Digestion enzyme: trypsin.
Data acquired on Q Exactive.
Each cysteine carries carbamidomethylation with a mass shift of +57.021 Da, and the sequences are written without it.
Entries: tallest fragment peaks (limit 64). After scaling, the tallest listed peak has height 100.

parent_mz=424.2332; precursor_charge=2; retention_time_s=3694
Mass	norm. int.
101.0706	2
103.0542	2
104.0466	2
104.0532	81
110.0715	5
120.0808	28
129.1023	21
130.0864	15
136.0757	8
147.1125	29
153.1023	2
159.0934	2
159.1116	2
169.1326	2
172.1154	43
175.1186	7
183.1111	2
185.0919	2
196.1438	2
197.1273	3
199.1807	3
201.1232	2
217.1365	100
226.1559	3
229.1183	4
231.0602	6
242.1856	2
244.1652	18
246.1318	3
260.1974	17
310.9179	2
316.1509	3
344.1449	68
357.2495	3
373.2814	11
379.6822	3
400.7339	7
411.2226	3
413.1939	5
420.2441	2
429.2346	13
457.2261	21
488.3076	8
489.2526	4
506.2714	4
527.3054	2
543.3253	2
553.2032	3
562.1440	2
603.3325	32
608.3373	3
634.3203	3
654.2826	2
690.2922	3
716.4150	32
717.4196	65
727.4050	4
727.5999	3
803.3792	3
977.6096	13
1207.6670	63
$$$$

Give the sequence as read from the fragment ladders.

Precursor m/z = 424.2332, charge = 2+, neutral mass = 846.452 Da.

The y series goes from the C-terminus, and its starting value is water plus a proton (19.018):
y1 147.1125: +128.0947 = K
y2 260.1974: +113.0849 = L/I
y3 373.2814: +113.0840 = L/I
y4 488.3076: +115.0262 = D
y5 603.3325: +115.0249 = D
y6 716.4150: +113.0825 = L/I
Intact peptide (MH+) less the final y ion: 131.04 = M

So the match is MLDDLIK, and its mass works out to 846.452 Da. These steps cannot tell L from I.

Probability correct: 99%
Fragment assignments:
| m/z | ion |
|---|---|
| 104.0532 | imm. M |
| 129.1023 | y1-H2O+ |
| 130.0864 | y1-NH3+ |
| 147.1125 | y1+ |
| 201.1232 | internal LD-CO |
| 217.1365 | a2+ |
| 229.1183 | internal LD |
| 231.0602 | internal DD |
| 242.1856 | y2-H2O+ |
| 260.1974 | y2+ |
| 344.1449 | internal LDD |
| 373.2814 | y3+ |
| 457.2261 | internal LDDL |
| 488.3076 | y4+ |
| 603.3325 | y5+ |
| 716.4150 | y6+ |